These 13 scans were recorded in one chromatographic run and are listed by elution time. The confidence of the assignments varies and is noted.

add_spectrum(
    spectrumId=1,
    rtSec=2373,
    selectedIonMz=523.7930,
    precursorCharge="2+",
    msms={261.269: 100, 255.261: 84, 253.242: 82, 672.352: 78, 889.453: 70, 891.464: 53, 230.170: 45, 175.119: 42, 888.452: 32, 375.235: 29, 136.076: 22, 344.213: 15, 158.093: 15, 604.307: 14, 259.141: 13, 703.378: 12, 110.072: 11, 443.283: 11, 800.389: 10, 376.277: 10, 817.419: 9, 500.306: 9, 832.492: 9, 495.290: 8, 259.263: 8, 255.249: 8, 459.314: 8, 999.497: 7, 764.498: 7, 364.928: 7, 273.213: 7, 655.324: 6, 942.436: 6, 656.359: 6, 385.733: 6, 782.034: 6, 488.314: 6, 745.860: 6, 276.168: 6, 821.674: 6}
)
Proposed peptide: [TMT6plex]-NVGGDVTR [0.90]
Modifications: a TMT 6/10/11-plex tag on the N-terminus | Calculated mass: 1045.5719 Da | Precursor error: -0.4 ppm | Explained intensity: 33% | Bonds covered: 6 of 7 | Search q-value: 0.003 | Taxon: Mytilus galloprovincialis
Peak annotations: 158.093 y1-NH3; 175.119 y1; 230.170 cleaved tag; 259.141 y2-NH3; 276.168 y2; 344.213 b1; 375.235 y3; 443.283 b2; 500.306 b3; 604.307 y6; 655.324 b5-NH3; 672.352 b5; 703.378 y7

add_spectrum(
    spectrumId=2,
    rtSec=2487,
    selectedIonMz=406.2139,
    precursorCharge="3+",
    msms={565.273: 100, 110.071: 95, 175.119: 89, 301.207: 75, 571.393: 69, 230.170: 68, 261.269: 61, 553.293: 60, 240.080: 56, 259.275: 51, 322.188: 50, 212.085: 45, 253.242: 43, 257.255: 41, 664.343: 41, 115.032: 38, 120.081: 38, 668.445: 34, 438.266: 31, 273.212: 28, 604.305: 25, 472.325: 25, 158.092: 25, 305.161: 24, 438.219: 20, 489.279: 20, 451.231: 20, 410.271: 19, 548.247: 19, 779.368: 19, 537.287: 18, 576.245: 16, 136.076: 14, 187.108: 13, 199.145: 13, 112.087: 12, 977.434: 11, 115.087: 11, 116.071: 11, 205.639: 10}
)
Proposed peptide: [TMT6plex]-AHDVNEFR [0.99]
Modifications: a TMT 6/10/11-plex tag on the N-terminus | Calculated mass: 1215.6199 Da | Precursor error: -0.0 ppm | Explained intensity: 56% | Bonds covered: 7 of 7 | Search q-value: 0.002 | Taxon: Mytilus galloprovincialis
Peak annotations: 110.071 immonium H; 112.087 immonium R-NH3; 120.081 immonium F; 158.092 y1-NH3; 175.119 y1; 230.170 cleaved tag; 273.212 a1; 301.207 b1; 305.161 y2-NH3; 322.188 y2; 410.271 a2; 438.266 b2; 451.231 y3; 548.247 y4-NH3; 553.293 b3; 565.273 y4; 664.343 y5; 779.368 y6

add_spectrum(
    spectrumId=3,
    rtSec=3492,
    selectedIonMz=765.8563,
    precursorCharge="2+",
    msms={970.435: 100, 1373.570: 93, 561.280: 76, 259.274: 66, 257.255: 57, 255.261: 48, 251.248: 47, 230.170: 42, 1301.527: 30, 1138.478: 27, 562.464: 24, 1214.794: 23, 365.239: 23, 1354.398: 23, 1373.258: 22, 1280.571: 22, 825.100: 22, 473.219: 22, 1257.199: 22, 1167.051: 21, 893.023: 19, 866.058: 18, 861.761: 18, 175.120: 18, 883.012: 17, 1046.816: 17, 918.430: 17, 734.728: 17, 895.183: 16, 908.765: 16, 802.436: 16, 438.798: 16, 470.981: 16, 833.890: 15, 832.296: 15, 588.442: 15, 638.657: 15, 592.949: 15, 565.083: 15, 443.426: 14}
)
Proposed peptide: [TMT6plex]-YNSSSSDAPSMR [0.55]
Peak annotations: 175.120 y1; 230.170 cleaved tag; 365.239 a1; 473.219 y4-NH3; 561.280 y5; 970.435 b7; 1138.478 y11

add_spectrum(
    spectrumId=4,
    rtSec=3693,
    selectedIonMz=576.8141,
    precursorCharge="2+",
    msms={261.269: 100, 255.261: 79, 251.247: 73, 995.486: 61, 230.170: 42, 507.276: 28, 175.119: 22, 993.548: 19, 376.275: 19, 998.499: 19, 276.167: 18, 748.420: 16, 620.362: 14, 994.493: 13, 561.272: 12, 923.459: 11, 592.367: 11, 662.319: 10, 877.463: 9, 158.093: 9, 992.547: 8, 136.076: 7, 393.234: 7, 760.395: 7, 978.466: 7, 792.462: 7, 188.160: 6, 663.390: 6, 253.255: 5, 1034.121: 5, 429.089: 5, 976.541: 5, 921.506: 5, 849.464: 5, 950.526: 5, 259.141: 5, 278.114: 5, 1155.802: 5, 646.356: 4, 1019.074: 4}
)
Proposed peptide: [TMT6plex]-YNLQETR [0.90]
Modifications: a TMT 6/10/11-plex tag on the N-terminus | Calculated mass: 1151.6138 Da | Precursor error: -0.1 ppm | Explained intensity: 29% | Bonds covered: 6 of 6 | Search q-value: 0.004 | Taxon: Mytilus galloprovincialis
Peak annotations: 136.076 immonium Y; 158.093 y1-NH3; 175.119 y1; 230.170 cleaved tag; 259.141 y2-NH3; 276.167 y2; 393.234 b1; 507.276 b2; 592.367 a3; 620.362 b3; 646.356 y5; 748.420 b4; 760.395 y6; 849.464 a5; 877.463 b5

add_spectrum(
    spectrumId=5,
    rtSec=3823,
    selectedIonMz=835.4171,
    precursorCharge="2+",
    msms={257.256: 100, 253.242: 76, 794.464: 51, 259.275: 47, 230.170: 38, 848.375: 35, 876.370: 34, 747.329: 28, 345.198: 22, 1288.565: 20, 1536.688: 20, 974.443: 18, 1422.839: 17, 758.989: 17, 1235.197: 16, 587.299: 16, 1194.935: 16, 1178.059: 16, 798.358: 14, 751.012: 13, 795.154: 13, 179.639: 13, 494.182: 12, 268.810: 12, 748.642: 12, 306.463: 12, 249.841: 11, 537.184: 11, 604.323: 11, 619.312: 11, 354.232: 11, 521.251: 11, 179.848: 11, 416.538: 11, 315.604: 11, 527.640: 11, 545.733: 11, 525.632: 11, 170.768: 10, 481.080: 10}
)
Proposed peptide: [TMT6plex]-DQNC[Carbamidomethyl]EPGYTK[TMT6plex] [0.70]
Peak annotations: 230.170 cleaved tag; 345.198 b1; 587.299 b3; 747.329 b4; 794.464 y5; 848.375 a5; 876.370 b5

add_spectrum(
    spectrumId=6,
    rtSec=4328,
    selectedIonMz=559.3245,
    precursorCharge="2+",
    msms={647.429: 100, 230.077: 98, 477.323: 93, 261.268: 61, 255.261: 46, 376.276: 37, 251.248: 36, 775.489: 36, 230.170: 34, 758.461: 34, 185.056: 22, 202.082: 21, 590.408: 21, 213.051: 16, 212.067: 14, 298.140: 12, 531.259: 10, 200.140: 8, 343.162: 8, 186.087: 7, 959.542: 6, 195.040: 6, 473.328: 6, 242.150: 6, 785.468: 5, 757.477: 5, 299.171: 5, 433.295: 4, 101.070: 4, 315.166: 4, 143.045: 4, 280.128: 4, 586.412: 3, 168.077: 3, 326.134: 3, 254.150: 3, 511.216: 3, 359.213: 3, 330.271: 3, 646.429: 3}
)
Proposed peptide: not identified

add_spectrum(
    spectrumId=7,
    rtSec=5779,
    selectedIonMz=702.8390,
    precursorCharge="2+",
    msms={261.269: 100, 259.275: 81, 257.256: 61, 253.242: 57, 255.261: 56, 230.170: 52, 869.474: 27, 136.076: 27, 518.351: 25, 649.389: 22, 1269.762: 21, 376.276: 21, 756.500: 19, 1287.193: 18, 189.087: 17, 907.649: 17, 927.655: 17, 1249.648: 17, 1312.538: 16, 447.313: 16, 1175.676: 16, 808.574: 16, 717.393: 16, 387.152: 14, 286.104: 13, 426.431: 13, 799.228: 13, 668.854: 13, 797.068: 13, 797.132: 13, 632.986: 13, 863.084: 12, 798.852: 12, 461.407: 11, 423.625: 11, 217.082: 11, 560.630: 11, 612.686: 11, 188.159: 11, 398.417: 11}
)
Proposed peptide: unassigned

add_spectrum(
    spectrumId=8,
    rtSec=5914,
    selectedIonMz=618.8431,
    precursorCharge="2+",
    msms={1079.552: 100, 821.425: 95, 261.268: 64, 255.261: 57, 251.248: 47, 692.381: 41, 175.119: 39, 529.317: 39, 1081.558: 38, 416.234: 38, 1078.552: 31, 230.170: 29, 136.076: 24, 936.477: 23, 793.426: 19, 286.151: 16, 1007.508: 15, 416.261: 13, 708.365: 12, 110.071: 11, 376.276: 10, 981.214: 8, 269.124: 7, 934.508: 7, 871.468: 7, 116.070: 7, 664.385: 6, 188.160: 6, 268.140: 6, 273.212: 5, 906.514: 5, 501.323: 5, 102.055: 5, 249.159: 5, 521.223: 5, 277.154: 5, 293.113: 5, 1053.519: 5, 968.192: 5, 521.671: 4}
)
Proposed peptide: [TMT6plex]-ADLYEIQR [0.95]
Modifications: a TMT 6/10/11-plex tag on the N-terminus | Calculated mass: 1235.6713 Da | Precursor error: +0.3 ppm | Explained intensity: 51% | Bonds covered: 7 of 7 | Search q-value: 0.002
Peak annotations: 102.055 immonium E; 136.076 immonium Y; 175.119 y1; 230.170 cleaved tag; 249.159 LY-CO internal; 273.212 a1; 277.154 LY internal; 286.151 y2-NH3; 293.113 YE internal; 416.234 b2; 416.261 y3; 501.323 a3; 521.223 DLYE internal; 529.317 b3; 664.385 a4; 692.381 b4; 708.365 y5; 793.426 a5; 821.425 b5; 906.514 a6; 934.508 b6; 936.477 y7

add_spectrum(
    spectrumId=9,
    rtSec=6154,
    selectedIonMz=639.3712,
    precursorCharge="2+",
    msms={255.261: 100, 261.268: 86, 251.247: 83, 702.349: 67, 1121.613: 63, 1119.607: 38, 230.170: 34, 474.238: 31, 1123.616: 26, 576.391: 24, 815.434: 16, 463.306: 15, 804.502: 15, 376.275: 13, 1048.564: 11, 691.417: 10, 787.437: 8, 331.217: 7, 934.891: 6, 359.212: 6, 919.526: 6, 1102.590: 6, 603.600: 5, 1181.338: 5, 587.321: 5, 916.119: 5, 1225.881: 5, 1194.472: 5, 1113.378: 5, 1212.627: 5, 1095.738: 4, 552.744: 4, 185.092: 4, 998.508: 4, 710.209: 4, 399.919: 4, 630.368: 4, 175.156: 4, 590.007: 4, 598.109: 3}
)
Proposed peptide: [TMT6plex]-EDLDLSK[TMT6plex] [0.90]
Modifications: a TMT 6/10/11-plex tag on the N-terminus and a TMT 6/10/11-plex tag on K7 | Calculated mass: 1276.7280 Da | Precursor error: -0.1 ppm | Explained intensity: 35% | Bonds covered: 6 of 6 | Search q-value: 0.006 | Taxon: Mytilus galloprovincialis
Peak annotations: 230.170 cleaved tag; 331.217 a1; 359.212 b1; 376.275 y1; 463.306 y2; 474.238 b2; 576.391 y3; 587.321 b3; 630.368 precursor-H2O(2+); 691.417 y4; 702.349 b4; 787.437 a5; 804.502 y5; 815.434 b5; 919.526 y6

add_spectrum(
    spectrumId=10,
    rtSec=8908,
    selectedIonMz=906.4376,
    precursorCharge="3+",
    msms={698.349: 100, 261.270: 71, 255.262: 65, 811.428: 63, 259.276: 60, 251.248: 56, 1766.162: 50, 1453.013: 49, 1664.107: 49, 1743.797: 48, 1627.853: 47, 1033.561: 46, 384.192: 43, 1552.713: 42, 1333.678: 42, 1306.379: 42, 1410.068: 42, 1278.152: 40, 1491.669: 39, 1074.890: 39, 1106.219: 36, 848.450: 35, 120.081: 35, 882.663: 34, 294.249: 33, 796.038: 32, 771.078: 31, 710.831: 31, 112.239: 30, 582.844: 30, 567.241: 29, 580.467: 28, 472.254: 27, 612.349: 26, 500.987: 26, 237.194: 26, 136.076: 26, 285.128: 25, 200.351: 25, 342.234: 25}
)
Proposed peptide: [TMT6plex]-K[TMT6plex]DDDTFYEFGDDIPEAPER [0.60]
Peak annotations: 120.081 immonium F; 136.076 immonium Y; 384.192 y3-NH3; 472.254 y4; 698.349 y6; 811.428 y7; 1033.561 b5

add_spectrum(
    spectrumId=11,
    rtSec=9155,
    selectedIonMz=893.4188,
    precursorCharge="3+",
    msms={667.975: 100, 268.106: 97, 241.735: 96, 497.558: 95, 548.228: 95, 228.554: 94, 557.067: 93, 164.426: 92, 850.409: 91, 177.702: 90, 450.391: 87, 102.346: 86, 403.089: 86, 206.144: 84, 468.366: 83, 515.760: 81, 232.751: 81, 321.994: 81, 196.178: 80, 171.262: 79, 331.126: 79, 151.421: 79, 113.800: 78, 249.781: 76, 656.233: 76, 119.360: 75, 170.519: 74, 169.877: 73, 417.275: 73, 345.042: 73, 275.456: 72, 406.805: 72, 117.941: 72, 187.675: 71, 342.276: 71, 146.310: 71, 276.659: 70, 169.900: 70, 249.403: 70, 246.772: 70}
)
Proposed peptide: [TMT6plex]-YTSPDGEEQFSAVTQFEATDAR [0.60]
Peak annotations: 850.409 b6

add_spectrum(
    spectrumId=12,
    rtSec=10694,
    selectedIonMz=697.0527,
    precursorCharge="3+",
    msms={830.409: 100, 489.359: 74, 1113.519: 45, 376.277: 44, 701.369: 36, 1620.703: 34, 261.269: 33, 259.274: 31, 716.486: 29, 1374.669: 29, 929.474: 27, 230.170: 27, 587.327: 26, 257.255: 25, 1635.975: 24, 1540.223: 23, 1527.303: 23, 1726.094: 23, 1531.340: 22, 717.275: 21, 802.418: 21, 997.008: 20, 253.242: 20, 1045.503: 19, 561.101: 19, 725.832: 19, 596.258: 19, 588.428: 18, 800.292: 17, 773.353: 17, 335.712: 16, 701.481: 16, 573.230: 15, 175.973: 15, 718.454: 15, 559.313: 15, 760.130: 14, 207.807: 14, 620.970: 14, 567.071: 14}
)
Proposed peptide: [TMT6plex]-LEDNEVDSIEQVLK[TMT6plex] [0.99]
Modifications: a TMT 6/10/11-plex tag on the N-terminus and a TMT 6/10/11-plex tag on K14 | Calculated mass: 2088.1356 Da | Precursor error: +0.3 ppm | Explained intensity: 43% | Bonds covered: 8 of 13 | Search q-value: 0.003 | Taxon: Mytilus galloprovincialis
Peak annotations: 230.170 cleaved tag; 376.277 y1; 489.359 y2; 587.327 b3; 588.428 y3; 701.369 b4; 716.486 y4; 802.418 a5; 830.409 b5; 929.474 b6; 1113.519 b8-H2O

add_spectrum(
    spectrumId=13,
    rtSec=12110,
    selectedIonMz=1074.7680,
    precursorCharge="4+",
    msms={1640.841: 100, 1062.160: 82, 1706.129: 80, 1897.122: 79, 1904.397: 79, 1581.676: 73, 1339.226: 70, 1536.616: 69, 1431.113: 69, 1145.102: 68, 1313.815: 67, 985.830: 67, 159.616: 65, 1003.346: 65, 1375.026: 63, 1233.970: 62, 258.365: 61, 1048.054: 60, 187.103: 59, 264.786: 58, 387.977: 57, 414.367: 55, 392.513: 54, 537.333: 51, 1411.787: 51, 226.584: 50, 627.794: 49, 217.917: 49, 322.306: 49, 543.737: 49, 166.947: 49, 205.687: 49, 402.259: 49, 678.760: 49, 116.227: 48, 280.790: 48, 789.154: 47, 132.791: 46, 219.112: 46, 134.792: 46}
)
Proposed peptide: none found

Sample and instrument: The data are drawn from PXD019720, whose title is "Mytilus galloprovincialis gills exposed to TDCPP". The sample was sourced from Mytilus galloprovincialis. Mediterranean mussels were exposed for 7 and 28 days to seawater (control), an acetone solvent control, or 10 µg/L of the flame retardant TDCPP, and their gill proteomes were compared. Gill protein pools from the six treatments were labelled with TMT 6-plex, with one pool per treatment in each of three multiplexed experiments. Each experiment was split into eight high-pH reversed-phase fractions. Protease used: trypsin. The mass spectrometer was LTQ Orbitrap Elite.